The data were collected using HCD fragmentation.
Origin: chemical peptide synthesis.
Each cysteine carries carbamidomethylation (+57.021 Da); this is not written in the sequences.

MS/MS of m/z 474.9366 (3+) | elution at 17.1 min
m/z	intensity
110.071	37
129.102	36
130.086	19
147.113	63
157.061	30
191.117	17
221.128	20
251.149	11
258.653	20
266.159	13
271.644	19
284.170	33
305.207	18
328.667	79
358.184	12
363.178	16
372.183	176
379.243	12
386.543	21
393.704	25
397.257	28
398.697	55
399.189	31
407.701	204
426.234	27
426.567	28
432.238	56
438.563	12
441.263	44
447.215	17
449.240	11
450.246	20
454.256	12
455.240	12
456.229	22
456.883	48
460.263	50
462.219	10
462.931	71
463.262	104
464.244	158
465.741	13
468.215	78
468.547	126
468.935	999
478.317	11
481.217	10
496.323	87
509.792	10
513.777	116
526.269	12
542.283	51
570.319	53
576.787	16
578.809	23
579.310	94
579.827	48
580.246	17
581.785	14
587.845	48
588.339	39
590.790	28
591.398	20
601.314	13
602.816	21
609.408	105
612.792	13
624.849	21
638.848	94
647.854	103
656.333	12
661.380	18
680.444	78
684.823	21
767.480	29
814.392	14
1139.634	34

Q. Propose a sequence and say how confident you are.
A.
1. TFRHNSALVIHK (99%)

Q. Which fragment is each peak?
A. 110.07 = Imm-H | 129.10 = y1-H2O | 130.09 = y1-NH3 | 147.11 = y1 | 221.13 = a2 | 251.15 = int. IH | 266.16 = y2-H2O | 271.64 = b4 2+ | 284.17 = y2 | 305.21 = y5 2+ | 328.67 = b5 2+ | 363.18 = b6-H2O 2+ | 372.18 = b6 2+ | 379.24 = y3-H2O | 397.26 = y3 | 398.70 = b7-H2O 2+ | 399.19 = b7-NH3 2+ | 407.70 = b7 2+ | 441.26 = y8 2+ | 455.24 = b8-H2O 2+ | 464.24 = b8 2+ | 468.94 = precursor-H2O 3+ | 478.32 = y4-H2O | 496.32 = y4 | 509.79 = y9 2+ | 513.78 = b9 2+ | 542.28 = b4 | 570.32 = b10 2+ | 587.85 = y10 2+ | 609.41 = y5 | 638.85 = b11 2+ | 656.33 = b5 | 661.38 = y11 2+ | 680.44 = y6 | 767.48 = y7 | 814.39 = b7 | 1139.63 = b10